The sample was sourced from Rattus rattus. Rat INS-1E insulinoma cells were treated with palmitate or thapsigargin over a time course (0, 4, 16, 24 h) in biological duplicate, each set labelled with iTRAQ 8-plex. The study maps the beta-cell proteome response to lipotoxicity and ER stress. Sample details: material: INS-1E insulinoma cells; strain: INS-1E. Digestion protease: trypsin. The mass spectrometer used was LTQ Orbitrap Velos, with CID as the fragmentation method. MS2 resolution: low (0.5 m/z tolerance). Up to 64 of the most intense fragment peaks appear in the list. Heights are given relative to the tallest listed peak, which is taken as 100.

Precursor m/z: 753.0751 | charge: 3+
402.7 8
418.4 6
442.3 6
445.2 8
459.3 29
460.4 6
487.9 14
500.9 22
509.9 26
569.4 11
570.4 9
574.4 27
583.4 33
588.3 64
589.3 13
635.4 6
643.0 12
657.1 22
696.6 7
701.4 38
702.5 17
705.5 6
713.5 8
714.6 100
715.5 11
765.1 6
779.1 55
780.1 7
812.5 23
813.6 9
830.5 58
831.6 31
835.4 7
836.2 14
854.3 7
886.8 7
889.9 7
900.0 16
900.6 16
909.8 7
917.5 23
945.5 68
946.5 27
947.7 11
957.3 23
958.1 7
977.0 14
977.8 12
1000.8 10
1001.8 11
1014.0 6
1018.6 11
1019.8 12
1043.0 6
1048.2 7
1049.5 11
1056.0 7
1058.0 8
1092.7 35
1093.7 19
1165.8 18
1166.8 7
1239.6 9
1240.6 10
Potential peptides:
  (+304.21)-LRETLTFFDELENIGR - 0.99
Chemical formula: C94[13C]7H161N26[15N]O31 | Precursor mass error: -1.0 ppm | Matched intensity: 73% | Protein match: Protein MIS12 homolog (Mis12, Q7TQ72) | Measured neutral mass: 2256.203 Da
Interpreted peaks:
- y4, 459.3
- y5, 588.3
- y6, 701.4
- y7, 830.5
- y8, 945.5
- y9, 1092.7
- y10, 1239.6
- b1, 418.4
- b2, 574.4
- b5, 917.5
- b6, 1018.6
- b6++, 509.9
- b7, 1165.8
- b7++, 583.4
- b8++, 657.1
- b9++, 714.6
- b10++, 779.1
- b11++, 835.4
- b12++, 900.0
- b13++, 957.3
- b14++, 1014.0
- y4-NH3, 442.3
- y7-H2O, 812.5
- b9-H2O++, 705.5
- y4 iso1, 460.4
- y5 iso1, 589.3
- y6 iso1, 702.5
- y7-H2O iso1, 813.6
- y7 iso1, 831.6
- y8 iso1, 946.5
- y9 iso1, 1093.7
- b7 iso1, 1166.8